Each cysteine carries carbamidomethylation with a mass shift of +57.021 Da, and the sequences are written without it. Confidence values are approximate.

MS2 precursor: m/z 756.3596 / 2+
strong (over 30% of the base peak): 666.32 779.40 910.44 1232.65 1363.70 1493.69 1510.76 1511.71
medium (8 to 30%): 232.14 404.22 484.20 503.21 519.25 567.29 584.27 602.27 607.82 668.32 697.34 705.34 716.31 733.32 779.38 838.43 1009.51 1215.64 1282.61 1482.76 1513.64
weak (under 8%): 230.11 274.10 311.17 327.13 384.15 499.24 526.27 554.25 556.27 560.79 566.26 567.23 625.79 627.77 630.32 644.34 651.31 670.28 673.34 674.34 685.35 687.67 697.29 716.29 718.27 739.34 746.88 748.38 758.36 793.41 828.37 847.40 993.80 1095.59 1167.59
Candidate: TQN(deam)GTVMIFDTAGR
Reliability: confident, 99%
Modifications: deamidation on N3; Molecular formula: C63H102N18O23S; Precursor error: -2.6 ppm; Matched intensity: 42%; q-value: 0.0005; Source protein: Signal recognition particle protein (ffh, B2UPS9); Position in protein: 179-192; Observed mass: 1510.705 Da; Residues whose order the peaks leave open: T1-Q2, G4-T5, T11-A12, G13-R14
Marked peaks:
| m/z | ion |
|---|---|
| 230.11 | b(2) |
| 232.14 | y(2) |
| 274.10 | internal N(deam)GT |
| 327.13 | b(3)-H2O |
| 384.15 | b(4)-H2O |
| 404.22 | y(4) |
| 503.21 | b(5) |
| 519.25 | y(5) |
| 584.27 | b(6)-H2O |
| 602.27 | b(6) |
| 666.32 | y(6) |
| 697.34 | y(13)-NH3²⁺ |
| 716.29 | b(7)-NH3 |
| 733.32 | b(7) |
| 779.40 | y(7) |
| 910.44 | y(8) |
| 1009.51 | y(9) |
| 1167.59 | y(11) |
| 1282.61 | y(12) |
| 1511.71 | parent |

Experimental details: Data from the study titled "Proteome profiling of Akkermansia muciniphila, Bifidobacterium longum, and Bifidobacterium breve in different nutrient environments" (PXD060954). Origin (species): Akkermansia muciniphila ATCC BAA-835. Experimental condition: strain: ATCC BAA-835; treatment: monoculture; medium: BHI base medium; material: cell pellet; time: 24 h. Proteolysis: trypsin. The spectra were recorded on timsTOF Pro.